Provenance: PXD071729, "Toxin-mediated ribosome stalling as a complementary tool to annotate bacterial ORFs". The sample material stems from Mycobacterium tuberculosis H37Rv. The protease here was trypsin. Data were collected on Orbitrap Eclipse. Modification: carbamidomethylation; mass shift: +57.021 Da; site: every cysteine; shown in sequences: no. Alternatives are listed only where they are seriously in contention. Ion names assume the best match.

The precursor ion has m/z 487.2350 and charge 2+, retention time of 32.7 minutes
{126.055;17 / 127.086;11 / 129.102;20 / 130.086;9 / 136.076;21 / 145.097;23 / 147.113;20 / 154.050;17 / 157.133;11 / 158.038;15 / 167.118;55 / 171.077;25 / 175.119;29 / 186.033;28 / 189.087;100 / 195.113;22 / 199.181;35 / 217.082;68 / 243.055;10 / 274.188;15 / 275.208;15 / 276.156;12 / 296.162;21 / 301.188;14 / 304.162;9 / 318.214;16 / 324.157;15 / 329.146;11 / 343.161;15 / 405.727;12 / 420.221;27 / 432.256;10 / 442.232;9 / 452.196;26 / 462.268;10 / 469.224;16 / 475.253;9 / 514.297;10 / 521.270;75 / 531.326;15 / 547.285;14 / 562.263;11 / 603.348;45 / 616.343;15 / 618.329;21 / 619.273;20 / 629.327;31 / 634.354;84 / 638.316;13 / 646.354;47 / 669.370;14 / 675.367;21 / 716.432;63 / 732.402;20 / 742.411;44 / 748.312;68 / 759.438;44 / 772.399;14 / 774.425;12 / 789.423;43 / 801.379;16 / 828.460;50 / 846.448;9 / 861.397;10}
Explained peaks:
147.113: y1+
475.253: y5+
638.316: y6+
801.379: y7+
129.102: y1-H2O+
130.086: y1-NH3+
145.097: a2+
136.076: imm. Y
Suggested sequence: TAYYDAAAK
Probability: 90%
Molecular formula: C44H64N10O15
Precursor error: +0.2 ppm
Backbone bonds with an ion: 4 of 8
From protein: Possible acyl-CoA dehydrogenase FadE19 (MMGC) (fadE19, I6Y0W5)
Position in protein: 311-319